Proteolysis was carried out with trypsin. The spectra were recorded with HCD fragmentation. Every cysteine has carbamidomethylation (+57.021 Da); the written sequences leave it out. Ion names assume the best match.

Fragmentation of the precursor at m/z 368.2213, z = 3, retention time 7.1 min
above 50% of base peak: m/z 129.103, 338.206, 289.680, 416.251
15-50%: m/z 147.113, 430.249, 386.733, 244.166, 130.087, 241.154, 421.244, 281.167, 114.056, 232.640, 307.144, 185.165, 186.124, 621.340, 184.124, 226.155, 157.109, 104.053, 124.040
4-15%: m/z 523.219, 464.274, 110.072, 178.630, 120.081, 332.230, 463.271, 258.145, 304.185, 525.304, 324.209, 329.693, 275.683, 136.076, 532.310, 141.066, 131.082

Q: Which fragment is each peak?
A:
147.11 → y1
244.17 → y2
525.30 → y5
157.11 → b2^2
241.15 → b4^2
289.68 → b5^2
338.21 → b6^2
386.73 → b7^2
430.25 → b8^2
129.10 → y1-H2O
130.09 → y1-NH3
226.16 → y2-H2O
464.27 → b4-NH3
232.64 → b4-NH3^2
281.17 → b5-NH3^2
329.69 → b6-NH3^2
421.24 → b8-H2O^2

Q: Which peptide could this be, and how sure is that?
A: RRAPPPPSPK - 0.99

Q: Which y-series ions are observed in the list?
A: y1, y2 and y5.

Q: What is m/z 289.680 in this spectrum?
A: The m/z 289.680 peak is b5^2, meaning the first 5 residues (RRAPP), charge 2+.